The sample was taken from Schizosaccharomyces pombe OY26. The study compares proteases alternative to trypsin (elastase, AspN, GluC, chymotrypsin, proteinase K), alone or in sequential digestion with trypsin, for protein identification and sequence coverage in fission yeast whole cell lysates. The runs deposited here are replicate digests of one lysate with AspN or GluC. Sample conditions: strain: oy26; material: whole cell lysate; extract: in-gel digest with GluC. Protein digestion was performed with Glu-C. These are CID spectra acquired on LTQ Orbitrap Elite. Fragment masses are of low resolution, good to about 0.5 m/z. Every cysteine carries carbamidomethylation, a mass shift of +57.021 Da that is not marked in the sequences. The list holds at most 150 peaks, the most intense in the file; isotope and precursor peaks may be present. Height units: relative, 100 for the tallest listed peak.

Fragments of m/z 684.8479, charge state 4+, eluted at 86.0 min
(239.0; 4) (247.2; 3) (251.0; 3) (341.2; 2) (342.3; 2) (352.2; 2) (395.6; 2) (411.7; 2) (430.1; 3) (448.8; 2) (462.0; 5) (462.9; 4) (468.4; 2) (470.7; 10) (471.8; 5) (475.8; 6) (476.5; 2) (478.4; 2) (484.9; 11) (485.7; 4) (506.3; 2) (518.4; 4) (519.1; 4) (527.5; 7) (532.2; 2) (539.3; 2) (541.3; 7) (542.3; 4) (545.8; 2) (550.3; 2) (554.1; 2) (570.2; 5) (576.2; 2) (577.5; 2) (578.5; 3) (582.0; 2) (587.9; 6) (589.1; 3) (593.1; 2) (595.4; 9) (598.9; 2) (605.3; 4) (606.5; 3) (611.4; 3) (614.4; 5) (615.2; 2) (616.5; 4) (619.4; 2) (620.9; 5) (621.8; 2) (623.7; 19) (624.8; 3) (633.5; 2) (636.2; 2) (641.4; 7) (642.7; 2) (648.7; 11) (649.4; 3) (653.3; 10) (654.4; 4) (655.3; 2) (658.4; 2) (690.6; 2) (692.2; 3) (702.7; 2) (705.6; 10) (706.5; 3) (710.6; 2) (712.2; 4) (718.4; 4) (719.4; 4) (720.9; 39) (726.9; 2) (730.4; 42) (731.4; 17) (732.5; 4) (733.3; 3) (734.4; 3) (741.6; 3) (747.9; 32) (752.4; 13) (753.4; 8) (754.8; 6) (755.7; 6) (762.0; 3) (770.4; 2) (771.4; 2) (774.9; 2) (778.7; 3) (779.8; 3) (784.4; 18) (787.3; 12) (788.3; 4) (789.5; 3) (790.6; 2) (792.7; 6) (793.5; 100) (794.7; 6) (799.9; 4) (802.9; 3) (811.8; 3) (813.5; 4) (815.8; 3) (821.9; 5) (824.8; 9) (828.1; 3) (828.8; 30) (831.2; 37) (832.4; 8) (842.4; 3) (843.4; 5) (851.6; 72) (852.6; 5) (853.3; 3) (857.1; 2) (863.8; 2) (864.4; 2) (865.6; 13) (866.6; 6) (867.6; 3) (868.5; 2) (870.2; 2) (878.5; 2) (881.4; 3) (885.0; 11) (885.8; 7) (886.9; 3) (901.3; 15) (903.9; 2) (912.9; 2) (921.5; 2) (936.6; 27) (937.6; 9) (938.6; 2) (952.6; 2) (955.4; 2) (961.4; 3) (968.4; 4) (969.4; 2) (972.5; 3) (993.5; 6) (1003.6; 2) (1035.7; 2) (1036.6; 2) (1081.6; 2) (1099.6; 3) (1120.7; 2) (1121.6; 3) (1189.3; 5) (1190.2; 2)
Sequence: VRSTNGDTHLGGEDFDVALVRHIVE
Reliability: almost certain, 99%
Calculated monoisotopic mass: 2735.3627 Da; Mass error: -0.1 ppm; Matched intensity: 47%; Bond coverage: 10 of 24; Protein: Iron-sulfur cluster biogenesis chaperone, mitochondrial (ssc1, P22774); Species: Schizosaccharomyces pombe; Neutral mass: 2735.362 Da; Residues the ladder does not order: V1-D7, T8-H9, G11-D16, H22-I23, V24-E25
What each peak is:
y2: 247.2
y5: 653.3
y6: 752.4
y7: 865.6
y9: 1035.7
y15^2: 828.8
y16^2: 885.0
b7: 730.4
b9: 968.4
b9^2: 484.9
b16^2: 851.6
b17^2: 901.3
b21^3: 747.9
b22^3 or b15^2: 793.5
b23^3 or b8: 831.2
y8 or b18^2: 936.6
y5+i: 654.4
b7+i: 731.4
y6+i: 753.4
y7+i: 866.6
b9+i: 969.4
y9+i: 1036.6